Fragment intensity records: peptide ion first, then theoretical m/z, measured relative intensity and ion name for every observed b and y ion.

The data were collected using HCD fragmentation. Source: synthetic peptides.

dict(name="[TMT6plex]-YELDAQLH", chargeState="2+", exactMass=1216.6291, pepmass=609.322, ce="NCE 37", mz=[156.077, 269.161, 393.234, 468.257, 522.276, 635.360, 750.387, 821.424, 949.483, 1062.567], abundance=[100.0, 16.0, 8.0, 3.0, 21.0, 12.0, 72.0, 36.0, 44.0, 7.0], ion=["y1", "y2", "b1", "y4", "b2", "b3", "b4", "b5", "b6", "b7"])

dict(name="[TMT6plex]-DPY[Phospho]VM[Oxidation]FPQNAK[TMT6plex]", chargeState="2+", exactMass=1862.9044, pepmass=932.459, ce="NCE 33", mz=[345.197, 376.276, 442.250, 447.313, 561.356, 685.280, 689.414, 760.365, 784.348, 786.467, 931.383, 933.536, 1078.452, 1080.571, 1179.639, 1519.722], abundance=[100.0, 12.0, 1.0, 7.0, 6.0, 4.0, 2.0, 3.0, 5.0, 30.0, 3.0, 8.0, 3.0, 2.0, 1.0, 7.0], ion=["b1", "y1", "b2", "y2", "y3", "b3", "y4", "y10^2", "b4", "y5", "b5", "y6", "b6", "y7", "y8", "y10"])

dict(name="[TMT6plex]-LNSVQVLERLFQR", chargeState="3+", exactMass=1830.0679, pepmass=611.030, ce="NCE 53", mz=[175.119, 303.178, 343.254, 360.219, 450.246, 457.297, 481.283, 544.329, 563.330, 634.880, 643.398, 771.456, 870.525, 1112.651], abundance=[99.0, 15.0, 64.0, 7.0, 14.0, 83.0, 9.0, 100.0, 17.0, 2.0, 31.0, 19.0, 4.0, 2.0], ion=["y1", "y2", "b1", "y5^2", "y3", "b2", "y7^2", "b3", "y4", "b9^2", "b4", "b5", "b6", "b8"])

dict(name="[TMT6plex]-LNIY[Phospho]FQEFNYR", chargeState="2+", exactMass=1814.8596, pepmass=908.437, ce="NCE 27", mz=[175.119, 338.182, 343.254, 452.225, 457.297, 570.381, 599.294, 728.336, 813.411, 856.395, 960.479, 1003.463, 1088.538, 1217.581, 1246.493, 1359.577, 1364.649, 1473.620], abundance=[42.0, 26.0, 100.0, 26.0, 61.0, 28.0, 64.0, 20.0, 27.0, 14.0, 21.0, 14.0, 30.0, 53.0, 38.0, 26.0, 19.0, 58.0], ion=["y1", "y2", "b1", "y3", "b2", "b3", "y4", "y5", "b4", "y6", "b5", "y7", "b6", "b7", "y8", "y9", "b8", "y10"])

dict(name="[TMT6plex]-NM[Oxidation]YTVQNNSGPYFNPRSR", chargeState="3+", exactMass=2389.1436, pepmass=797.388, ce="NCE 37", mz=[175.119, 258.156, 262.151, 344.213, 491.249, 515.305, 518.770, 547.281, 590.797, 629.348, 647.818, 654.312, 704.839, 755.360, 768.869, 818.403, 854.428, 868.927, 950.458, 982.487, 1036.532, 1093.554, 1180.586], abundance=[80.0, 80.0, 60.0, 100.0, 60.0, 40.0, 100.0, 100.0, 60.0, 40.0, 40.0, 40.0, 20.0, 100.0, 20.0, 100.0, 80.0, 40.0, 60.0, 40.0, 40.0, 40.0, 20.0], ion=["y1", "y4^2", "y2", "b1", "b2", "y4", "y8^2", "y9^2", "y10^2", "y5", "y11^2", "b3", "y12^2", "b4", "y13^2", "y14^2", "b5", "y15^2", "y16^2", "b6", "y8", "y9", "y10"])

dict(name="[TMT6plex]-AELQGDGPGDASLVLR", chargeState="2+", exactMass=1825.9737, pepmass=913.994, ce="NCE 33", mz=[175.119, 288.203, 301.207, 387.271, 430.250, 500.355, 543.334, 587.388, 658.425, 671.393, 728.414, 773.452, 830.473, 843.441, 900.462, 927.526, 984.547, 1054.537, 1099.574, 1156.596, 1169.564, 1240.601, 1284.654, 1327.633, 1397.738, 1440.717, 1526.781, 1539.785, 1652.869], abundance=[22.0, 5.0, 19.0, 4.0, 41.0, 2.0, 23.0, 3.0, 71.0, 28.0, 8.0, 2.0, 1.0, 98.0, 13.0, 8.0, 100.0, 2.0, 4.0, 16.0, 25.0, 3.0, 8.0, 4.0, 9.0, 3.0, 3.0, 2.0, 3.0], ion=["y1", "y2", "b1", "y3", "b2", "y4", "b3", "y5", "y6", "b4", "b5", "y7", "y8", "b6", "b7", "y9", "y10", "b9", "y11", "y12", "b10", "b11", "y13", "b12", "y14", "b13", "y15", "b14", "b15"])

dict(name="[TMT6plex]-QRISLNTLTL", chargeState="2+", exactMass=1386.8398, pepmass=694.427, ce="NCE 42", mz=[132.102, 233.150, 358.229, 414.269, 471.290, 514.330, 521.814, 578.356, 628.880, 714.446, 827.530, 941.573, 1042.621, 1155.705], abundance=[15.0, 46.0, 11.0, 8.0, 100.0, 11.0, 91.0, 26.0, 11.0, 5.0, 8.0, 23.0, 21.0, 3.0], ion=["y1", "y2", "b1", "b5^2", "b6^2", "b2", "b7^2", "b8^2", "b9^2", "b4", "b5", "b6", "b7", "b8"])

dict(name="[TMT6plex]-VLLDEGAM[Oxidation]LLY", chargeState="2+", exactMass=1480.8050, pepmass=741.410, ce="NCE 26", mz=[182.081, 295.165, 408.249, 442.323, 555.407, 670.434, 799.476, 856.498, 927.535, 1074.570, 1187.654], abundance=[5.4, 18.9, 2.7, 2.7, 8.1, 16.2, 16.2, 27.0, 89.2, 100.0, 48.6], ion=["y1", "y2", "y3", "b2", "b3", "b4", "b5", "b6", "b7", "b8", "b9"])

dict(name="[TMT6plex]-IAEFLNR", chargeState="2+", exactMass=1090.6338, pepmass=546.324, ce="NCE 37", mz=[175.119, 289.162, 343.254, 375.201, 402.246, 414.291, 543.334, 549.314, 678.357, 690.402, 749.394, 803.486], abundance=[70.0, 8.0, 34.0, 2.0, 5.0, 22.0, 92.0, 43.0, 11.0, 100.0, 62.0, 38.0], ion=["y1", "y2", "b1", "y6^2", "y3", "b2", "b3", "y4", "y5", "b4", "y6", "b5"])

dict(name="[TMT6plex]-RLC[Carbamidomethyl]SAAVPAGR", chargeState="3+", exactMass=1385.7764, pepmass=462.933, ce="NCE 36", mz=[175.119, 193.639, 200.619, 232.140, 303.178, 330.197, 373.713, 386.271, 400.230, 409.231, 444.750, 494.284, 499.299, 542.810, 570.336, 578.329, 606.840, 641.373, 728.405, 817.455, 888.492, 987.561, 1001.520], abundance=[61.0, 10.0, 18.0, 4.0, 14.0, 3.0, 9.0, 3.0, 100.0, 23.0, 52.0, 47.0, 13.0, 5.0, 21.0, 5.0, 5.0, 12.0, 8.0, 5.0, 26.0, 9.0, 5.0], ion=["y1", "b1^2", "y4^2", "y2", "y3", "b3^2", "b4^2", "b1", "y4", "b5^2", "b6^2", "b7^2", "y5", "b8^2", "y6", "b9^2", "b10^2", "y7", "y8", "b5", "b6", "b7", "y10"])

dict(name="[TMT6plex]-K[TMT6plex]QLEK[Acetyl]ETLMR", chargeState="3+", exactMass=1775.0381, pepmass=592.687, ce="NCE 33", mz=[175.119, 294.218, 306.159, 358.247, 414.789, 419.243, 479.310, 520.291, 564.363, 628.884, 649.334, 679.408, 735.950, 801.470, 819.439, 948.482, 957.613, 1061.566, 1189.625], abundance=[68.0, 24.0, 5.0, 29.0, 38.0, 6.0, 54.0, 34.0, 34.0, 66.0, 14.0, 100.0, 57.0, 27.0, 22.0, 19.0, 3.0, 9.0, 9.0], ion=["y1", "b1^2", "y2", "b2^2", "b3^2", "y3", "b4^2", "y4", "b5^2", "b6^2", "y5", "b7^2", "b8^2", "b9^2", "y6", "y7", "b4", "y8", "y9"])

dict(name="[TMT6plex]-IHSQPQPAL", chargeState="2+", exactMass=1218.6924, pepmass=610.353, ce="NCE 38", mz=[132.102, 203.139, 300.192, 343.254, 348.206, 396.732, 460.761, 480.313, 509.288, 525.303, 544.806, 567.345, 695.404, 792.457, 920.515], abundance=[2.0, 14.0, 90.0, 22.0, 74.0, 19.0, 48.0, 38.0, 6.0, 4.0, 2.0, 35.0, 100.0, 6.0, 35.0], ion=["y1", "y2", "y3", "b1", "b4^2", "b5^2", "b6^2", "b2", "b7^2", "y5", "b8^2", "b3", "b4", "b5", "b6"])

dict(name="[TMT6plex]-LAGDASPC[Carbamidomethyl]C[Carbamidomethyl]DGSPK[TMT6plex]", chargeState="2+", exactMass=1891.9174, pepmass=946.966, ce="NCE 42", mz=[343.254, 376.276, 414.291, 471.313, 473.328, 560.361, 586.340, 617.382, 657.377, 732.409, 744.409, 892.440, 1001.492, 1052.470, 1149.523, 1236.555, 1276.550, 1307.592], abundance=[70.0, 28.0, 29.0, 10.0, 100.0, 7.0, 81.0, 29.0, 20.0, 4.0, 19.0, 3.0, 1.0, 1.0, 6.0, 1.0, 3.0, 1.0], ion=["b1", "y1", "b2", "b3", "y2", "y3", "b4", "y4", "b5", "y5", "b6", "y6", "b8", "y7", "y8", "y9", "b10", "y10"])